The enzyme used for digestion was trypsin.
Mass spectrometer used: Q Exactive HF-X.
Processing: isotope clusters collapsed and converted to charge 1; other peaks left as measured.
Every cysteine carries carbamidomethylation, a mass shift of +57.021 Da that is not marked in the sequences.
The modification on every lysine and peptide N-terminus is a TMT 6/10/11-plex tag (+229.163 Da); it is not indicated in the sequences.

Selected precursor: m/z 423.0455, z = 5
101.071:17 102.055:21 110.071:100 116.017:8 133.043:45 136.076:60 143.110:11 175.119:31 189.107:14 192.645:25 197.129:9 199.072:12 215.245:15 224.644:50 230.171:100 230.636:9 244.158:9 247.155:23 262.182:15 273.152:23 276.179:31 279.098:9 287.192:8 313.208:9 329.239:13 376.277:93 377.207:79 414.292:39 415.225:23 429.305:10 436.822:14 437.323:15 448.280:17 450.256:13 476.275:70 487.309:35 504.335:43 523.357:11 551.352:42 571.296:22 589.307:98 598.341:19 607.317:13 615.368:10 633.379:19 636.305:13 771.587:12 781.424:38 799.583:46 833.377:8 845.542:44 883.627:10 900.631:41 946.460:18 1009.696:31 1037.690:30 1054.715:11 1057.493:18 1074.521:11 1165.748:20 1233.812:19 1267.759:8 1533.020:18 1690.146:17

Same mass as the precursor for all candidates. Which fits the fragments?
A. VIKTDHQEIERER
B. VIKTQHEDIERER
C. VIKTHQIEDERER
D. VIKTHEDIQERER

The peptide is VIKTHQIEDERER (C).

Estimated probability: 99%
Fragment assignments: 110.071 [immonium H]; 230.171 [whole tag]; 589.307 [y4]; 799.583 [b3]; 900.631 [b4]; 175.119 [y1]; 1009.696 [a5]; 1037.690 [b5]; 571.296 [y4-H2O]; 102.055 [immonium E]; 1165.748 [b6]; 946.460 [y7]; 1057.493 [y8-NH3]; 101.071 [immonium Q]; 329.239 [b1]; 771.587 [a3]; 1074.521 [y8]; 230.636 [y3 2+]; 833.377 [y6]